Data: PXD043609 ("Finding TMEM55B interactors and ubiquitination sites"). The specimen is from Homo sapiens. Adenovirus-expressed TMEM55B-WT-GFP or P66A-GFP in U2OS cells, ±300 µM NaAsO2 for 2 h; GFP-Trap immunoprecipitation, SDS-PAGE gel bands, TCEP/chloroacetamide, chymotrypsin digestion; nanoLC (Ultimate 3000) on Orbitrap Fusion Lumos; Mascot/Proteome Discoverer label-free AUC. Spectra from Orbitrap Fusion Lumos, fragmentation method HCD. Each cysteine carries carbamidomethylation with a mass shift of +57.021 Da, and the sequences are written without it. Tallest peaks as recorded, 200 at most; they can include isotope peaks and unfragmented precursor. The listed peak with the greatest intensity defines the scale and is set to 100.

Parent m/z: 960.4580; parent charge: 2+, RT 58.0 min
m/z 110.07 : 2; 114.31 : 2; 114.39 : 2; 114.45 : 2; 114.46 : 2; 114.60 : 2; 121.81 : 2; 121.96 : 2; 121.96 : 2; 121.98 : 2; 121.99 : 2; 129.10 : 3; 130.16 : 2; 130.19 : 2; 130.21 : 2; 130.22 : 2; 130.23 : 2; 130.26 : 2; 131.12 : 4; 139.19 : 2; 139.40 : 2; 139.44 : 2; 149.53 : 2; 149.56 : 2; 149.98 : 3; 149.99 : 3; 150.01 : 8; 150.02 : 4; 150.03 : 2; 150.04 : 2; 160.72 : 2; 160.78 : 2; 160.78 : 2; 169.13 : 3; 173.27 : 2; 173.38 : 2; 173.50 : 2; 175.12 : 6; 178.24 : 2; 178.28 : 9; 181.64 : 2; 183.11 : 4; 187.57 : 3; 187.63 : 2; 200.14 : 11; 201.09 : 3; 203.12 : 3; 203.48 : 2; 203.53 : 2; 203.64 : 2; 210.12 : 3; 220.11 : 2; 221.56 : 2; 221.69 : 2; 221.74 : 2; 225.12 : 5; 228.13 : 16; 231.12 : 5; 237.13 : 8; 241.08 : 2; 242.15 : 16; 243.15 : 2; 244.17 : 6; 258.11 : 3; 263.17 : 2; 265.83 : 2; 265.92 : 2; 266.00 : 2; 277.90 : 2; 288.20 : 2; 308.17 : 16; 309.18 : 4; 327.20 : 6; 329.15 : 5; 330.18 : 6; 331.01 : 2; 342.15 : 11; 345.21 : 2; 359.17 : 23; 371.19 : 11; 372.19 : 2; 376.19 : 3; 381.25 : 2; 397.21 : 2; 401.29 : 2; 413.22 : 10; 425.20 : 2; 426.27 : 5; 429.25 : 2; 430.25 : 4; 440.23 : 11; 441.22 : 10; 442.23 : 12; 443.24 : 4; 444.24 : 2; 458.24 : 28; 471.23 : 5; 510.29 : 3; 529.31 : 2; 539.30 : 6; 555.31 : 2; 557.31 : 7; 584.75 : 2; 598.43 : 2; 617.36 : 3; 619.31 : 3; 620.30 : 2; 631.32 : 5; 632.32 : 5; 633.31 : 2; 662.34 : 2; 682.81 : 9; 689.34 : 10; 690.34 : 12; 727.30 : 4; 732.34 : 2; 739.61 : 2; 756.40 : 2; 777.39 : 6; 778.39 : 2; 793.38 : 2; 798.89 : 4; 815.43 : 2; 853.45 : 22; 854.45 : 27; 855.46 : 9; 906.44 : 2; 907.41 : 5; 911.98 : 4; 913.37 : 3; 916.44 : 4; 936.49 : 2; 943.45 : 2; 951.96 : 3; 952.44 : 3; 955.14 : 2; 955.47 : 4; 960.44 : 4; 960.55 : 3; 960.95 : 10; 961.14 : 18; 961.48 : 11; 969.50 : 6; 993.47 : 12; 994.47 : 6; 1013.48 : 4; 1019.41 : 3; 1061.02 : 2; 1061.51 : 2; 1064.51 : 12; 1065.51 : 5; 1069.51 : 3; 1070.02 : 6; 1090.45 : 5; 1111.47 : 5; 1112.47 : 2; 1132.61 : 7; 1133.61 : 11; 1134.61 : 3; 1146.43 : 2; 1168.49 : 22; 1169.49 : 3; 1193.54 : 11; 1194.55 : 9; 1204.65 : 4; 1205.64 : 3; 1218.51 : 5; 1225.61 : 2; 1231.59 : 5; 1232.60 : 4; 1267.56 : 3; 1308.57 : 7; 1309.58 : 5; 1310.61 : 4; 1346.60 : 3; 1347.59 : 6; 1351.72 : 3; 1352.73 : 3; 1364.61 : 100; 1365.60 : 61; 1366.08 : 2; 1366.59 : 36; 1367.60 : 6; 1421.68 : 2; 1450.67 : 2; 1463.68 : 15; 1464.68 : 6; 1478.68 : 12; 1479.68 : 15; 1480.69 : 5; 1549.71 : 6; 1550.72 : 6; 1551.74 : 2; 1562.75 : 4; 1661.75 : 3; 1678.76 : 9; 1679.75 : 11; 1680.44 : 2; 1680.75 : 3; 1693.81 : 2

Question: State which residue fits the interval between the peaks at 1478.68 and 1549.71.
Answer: The residue mass of alanine (A) is 71.04, which matches the gap of 71.03.

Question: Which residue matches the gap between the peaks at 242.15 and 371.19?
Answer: With a residue mass of 129.04, glutamate (E) matches the gap of 129.04.

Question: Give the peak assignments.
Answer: y1 (175.12); b2-NH3 (225.12); b2 (242.15); b2 iso1 (243.15); y2 (288.20); b3 (371.19); b3 iso1 (372.19); y3 (401.29); b4-NH3 (425.20); b4 (442.23); b4 iso1 (443.24); b5 (555.31); y5 (617.36); y6 (777.39); y6 iso1 (778.39); y8 (993.47); y8 iso1 (994.47); y9 (1064.51); y9 iso1 (1065.51); y10 (1193.54); y10 iso1 (1194.55); y11 (1308.57); y11 iso1 (1309.58); y12-H2O (1347.59); y13 (1478.68); y13 iso1 (1479.68); y13 iso2 (1480.69); y14 (1549.71); y14 iso1 (1550.72); y15 (1678.76); y15 iso1 (1679.75); y15 iso2 (1680.75)

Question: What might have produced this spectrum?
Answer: LQEALGDEASECSELLR, very strong, 99%

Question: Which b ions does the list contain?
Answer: b2, b3, b4 and b5.

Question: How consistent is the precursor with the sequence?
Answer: We calculate m/z 960.4544, so the error is +3.8 ppm.

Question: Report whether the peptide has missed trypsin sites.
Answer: There are none.